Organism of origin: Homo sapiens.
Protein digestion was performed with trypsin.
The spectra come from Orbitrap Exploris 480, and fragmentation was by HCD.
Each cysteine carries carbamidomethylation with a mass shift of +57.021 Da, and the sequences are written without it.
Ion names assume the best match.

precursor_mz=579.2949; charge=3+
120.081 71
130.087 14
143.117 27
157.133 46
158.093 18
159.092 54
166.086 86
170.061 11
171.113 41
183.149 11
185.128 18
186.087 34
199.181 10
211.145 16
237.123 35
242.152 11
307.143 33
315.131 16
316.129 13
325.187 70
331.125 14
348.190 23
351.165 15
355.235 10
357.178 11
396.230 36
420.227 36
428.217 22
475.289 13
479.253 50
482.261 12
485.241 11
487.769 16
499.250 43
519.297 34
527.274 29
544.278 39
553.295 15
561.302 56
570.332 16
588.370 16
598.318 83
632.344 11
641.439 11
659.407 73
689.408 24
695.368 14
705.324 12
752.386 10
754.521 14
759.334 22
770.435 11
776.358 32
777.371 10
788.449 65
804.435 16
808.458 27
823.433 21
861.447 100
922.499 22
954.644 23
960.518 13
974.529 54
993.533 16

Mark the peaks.
mz,ion
307.14,y2 +CK
420.23,y3 +L
519.30,y4 +V
689.41,y6 +GI
804.44,y7 +D
861.45,y8 +G
960.52,y9 +V
331.13,b3 +TND
705.32,b6 +LFN
776.36,b7 +A
130.09,y1-NH3
752.39,y14-NH3^2+
759.33,b7-NH3
120.08,F immonium

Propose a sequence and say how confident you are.
TNDLFNAVGDGIVLCK
Posterior probability: 99%